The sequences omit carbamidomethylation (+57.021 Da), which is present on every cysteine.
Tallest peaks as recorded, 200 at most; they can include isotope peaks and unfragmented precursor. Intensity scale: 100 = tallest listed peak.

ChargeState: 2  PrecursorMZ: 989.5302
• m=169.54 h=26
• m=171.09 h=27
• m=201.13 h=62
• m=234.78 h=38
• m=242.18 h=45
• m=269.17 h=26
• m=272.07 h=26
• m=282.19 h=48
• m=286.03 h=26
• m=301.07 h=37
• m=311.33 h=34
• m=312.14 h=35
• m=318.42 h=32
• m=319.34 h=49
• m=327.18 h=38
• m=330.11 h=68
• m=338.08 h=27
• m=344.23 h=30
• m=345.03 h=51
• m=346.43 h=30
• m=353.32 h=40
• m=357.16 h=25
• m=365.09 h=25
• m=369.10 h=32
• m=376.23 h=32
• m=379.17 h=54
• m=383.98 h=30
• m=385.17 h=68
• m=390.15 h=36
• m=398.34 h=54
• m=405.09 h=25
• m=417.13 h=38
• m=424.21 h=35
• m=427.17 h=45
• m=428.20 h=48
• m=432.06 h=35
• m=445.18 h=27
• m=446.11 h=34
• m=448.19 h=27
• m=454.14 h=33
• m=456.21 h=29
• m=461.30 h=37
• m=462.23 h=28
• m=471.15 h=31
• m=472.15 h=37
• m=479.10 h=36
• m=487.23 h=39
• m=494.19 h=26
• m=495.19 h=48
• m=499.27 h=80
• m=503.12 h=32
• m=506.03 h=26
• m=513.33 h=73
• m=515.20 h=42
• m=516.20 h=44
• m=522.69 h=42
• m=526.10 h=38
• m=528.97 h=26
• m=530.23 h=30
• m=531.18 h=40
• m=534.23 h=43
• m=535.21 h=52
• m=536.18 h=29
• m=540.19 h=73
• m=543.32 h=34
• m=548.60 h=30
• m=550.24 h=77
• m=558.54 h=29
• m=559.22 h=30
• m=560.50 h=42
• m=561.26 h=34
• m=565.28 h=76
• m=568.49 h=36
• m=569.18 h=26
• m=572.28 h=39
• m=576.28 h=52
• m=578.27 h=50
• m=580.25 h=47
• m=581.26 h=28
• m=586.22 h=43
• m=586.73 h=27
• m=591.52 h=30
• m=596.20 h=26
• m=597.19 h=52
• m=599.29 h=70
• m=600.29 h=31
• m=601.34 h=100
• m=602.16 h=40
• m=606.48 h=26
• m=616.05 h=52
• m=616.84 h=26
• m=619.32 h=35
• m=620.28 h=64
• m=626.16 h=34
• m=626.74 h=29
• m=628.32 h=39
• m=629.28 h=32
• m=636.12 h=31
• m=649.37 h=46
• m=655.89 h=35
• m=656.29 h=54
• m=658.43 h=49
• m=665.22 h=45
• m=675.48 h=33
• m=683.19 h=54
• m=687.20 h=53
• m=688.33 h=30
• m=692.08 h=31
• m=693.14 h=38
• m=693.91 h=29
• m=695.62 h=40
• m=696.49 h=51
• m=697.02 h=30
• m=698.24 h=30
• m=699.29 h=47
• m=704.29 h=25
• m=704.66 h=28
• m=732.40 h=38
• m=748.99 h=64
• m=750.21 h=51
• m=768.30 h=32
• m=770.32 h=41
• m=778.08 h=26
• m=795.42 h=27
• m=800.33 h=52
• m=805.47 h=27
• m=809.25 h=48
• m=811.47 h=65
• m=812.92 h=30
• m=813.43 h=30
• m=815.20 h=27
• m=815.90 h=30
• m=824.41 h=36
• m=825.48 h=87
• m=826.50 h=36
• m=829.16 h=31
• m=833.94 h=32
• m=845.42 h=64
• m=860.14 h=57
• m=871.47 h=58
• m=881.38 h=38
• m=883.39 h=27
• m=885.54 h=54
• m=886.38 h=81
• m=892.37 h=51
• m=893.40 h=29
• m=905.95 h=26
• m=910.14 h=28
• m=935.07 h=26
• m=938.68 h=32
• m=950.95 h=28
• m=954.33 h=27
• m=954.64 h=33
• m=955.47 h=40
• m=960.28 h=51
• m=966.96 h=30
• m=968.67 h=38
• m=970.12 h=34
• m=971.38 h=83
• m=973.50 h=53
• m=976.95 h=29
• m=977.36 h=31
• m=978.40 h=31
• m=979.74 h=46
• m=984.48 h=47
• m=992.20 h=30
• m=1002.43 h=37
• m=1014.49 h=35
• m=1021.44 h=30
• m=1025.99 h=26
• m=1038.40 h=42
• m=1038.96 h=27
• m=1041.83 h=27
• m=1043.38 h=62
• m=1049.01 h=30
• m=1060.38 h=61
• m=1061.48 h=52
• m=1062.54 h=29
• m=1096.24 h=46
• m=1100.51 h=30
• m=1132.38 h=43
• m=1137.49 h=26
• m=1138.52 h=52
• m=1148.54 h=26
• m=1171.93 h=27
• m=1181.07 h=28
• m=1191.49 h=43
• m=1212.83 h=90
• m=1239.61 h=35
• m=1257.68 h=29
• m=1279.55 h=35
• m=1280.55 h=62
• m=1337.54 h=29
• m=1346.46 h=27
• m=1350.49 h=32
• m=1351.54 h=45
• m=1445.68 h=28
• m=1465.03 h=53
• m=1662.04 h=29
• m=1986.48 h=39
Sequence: SVQEAIAFAESLLTQAATK
Confidence in the match: highly likely
Theoretical neutral mass: 1977.0419 Da
Precursor error: +2.0 ppm
Explained intensity: 6%
Protein's organism: Trichodesmium erythraeum
Neutral mass: 1977.046 Da
Order taken from the database: S1-A5, A9-S11, T14-Q15, A17-K19
Interpreted peaks: 319.34 [y3] | 390.15 [y4] | 515.20 [b5] | 619.32 [y6] | 628.32 [b6] | 699.29 [b7] | 732.40 [y7] | 845.42 [y8] | 1132.38 [y11] | 1279.55 [y12] | 1350.49 [y13]

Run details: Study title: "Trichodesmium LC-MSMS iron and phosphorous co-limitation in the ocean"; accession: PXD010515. The sample was sourced from Trichodesmium erythraeum IMS101. Protein digestion was performed with trypsin. MS/MS acquired on Orbitrap Fusion. Fragment tolerance: 0.5 m/z.